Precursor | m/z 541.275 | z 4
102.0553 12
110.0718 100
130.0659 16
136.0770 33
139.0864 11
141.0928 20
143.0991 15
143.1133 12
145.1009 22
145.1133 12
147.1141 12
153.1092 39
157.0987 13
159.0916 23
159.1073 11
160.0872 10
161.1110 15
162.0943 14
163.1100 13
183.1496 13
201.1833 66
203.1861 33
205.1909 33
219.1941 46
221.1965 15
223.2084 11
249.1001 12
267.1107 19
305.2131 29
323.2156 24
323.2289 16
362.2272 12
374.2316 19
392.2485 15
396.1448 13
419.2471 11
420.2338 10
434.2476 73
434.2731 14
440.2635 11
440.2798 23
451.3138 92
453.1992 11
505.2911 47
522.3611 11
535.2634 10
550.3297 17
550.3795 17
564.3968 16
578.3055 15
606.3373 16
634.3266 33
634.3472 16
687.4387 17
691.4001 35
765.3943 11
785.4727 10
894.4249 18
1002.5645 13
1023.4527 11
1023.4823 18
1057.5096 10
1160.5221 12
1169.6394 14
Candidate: (+304.21)-EAEMEEHWEHVK(+304.21)
Estimated confidence: 99%
Formula: C81[13C]14H144N24[15N]2O29S; Bonds covered: 9 of 11; Order not shown by the fragments: M4-E5, W8-E9
Fragment ions:
* 110.07 = imm. H
* 451.31 = y1
* 434.25 = b1
* 505.29 = b2
* 634.33 = b3
* 159.09 = imm. W
* 894.42 = b5
* 687.44 = y3
* 550.38 = y2
* 606.34 = a3
* 1002.56 = y5
* 396.14 = EEH internal
* 1160.52 = b7
* 102.06 = imm. E
* 1023.45 = b6

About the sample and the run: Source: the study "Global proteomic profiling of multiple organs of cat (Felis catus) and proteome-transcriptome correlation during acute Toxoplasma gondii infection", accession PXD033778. The sample derives from Felis catus. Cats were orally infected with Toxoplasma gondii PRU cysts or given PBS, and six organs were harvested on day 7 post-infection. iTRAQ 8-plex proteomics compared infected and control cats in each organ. Sample conditions: time: 7 days post-infection. Enzymatic digestion was performed using trypsin. Data were collected on TripleTOF 5600.